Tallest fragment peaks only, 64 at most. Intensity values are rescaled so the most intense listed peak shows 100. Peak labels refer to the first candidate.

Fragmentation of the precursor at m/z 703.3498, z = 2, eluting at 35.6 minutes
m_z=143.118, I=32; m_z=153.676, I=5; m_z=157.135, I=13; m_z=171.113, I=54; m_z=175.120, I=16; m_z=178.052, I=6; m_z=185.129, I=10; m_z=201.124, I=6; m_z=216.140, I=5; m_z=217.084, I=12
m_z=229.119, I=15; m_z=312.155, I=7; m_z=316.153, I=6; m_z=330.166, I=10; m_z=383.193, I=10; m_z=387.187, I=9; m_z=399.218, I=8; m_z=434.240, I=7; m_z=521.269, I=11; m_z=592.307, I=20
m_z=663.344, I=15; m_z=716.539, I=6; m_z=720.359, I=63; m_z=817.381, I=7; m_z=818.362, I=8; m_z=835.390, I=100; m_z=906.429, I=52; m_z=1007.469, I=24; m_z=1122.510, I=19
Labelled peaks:
  175.120 y(1)
  434.240 y(4)
  521.269 y(5)
  592.307 y(6)
  663.344 y(7)
  720.359 y(8)
  835.390 y(9)
  906.429 y(10)
  1007.469 y(11)
  1122.510 y(12)
  171.113 b(2)
  399.218 b(4)
  817.381 y(9)-H2O
  818.362 y(9)-NH3
  143.118 a(2)
  157.135 internal AL-CO
  185.129 internal AL
  201.124 internal LD-CO
  217.084 internal DT
  229.119 internal LD
  312.155 internal LDT-H2O
  330.166 internal LDT
Assignment: VALDTAN[+0.9840]GAASTSAR
Conf.: 99%
Alternative assignments: none
PTMs: deamidation on N7; Theoretical neutral mass: 1404.6845 Da; Precursor mass error: +0.4 ppm; Cleavages seen: 11 of 14; From protein: Phosphoglucosamine mutase (glmM, Q97PP4); Protein positions: 176-190; Organism: Streptococcus pneumoniae; Measured neutral mass: 1404.685 Da; Stretches of unproven order: V1-A2, T12-A14

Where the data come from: The origin of the sample is Streptococcus pneumoniae TIGR4. Sample details: strain: TIGR4; material: purified 70S ribosome; extract: in-gel trypsin digest, three gel slices. Protease for the digest: trypsin. Mass spectrometer: Q Exactive HF.